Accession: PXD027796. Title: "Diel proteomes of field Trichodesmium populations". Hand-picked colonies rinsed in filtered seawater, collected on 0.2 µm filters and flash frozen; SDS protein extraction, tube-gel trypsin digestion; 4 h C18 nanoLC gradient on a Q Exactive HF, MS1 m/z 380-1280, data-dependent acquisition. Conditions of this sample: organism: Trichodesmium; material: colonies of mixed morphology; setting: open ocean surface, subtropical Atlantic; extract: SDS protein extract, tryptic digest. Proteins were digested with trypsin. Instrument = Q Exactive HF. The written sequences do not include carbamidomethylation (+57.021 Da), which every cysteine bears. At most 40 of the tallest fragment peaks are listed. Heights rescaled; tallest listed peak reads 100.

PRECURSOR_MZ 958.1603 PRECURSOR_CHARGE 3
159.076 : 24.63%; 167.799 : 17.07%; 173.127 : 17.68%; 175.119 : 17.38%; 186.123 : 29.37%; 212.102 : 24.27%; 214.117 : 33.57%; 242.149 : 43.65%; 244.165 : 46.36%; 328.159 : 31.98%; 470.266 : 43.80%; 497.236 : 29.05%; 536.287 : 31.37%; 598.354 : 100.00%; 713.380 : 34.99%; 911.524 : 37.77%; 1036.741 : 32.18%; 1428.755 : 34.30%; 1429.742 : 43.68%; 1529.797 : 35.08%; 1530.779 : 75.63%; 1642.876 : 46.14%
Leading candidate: SALQNAASIAGM[Oxidation]VLTTE[Methyl]CIVVDKPEPK (confidence 30%); alternatively SALQNAASIAGM[Oxidation]VLTTECIIVDKPEPK (confidence 10%)
Matched peaks (top candidate): 159.08 b2, 242.15 internal LQ, 244.17 y2, 470.27 y4, 497.24 b5-NH3, 598.35 y5, 713.38 y6, 911.52 y8, 1428.76 y12, 1529.80 y13, 1642.88 y14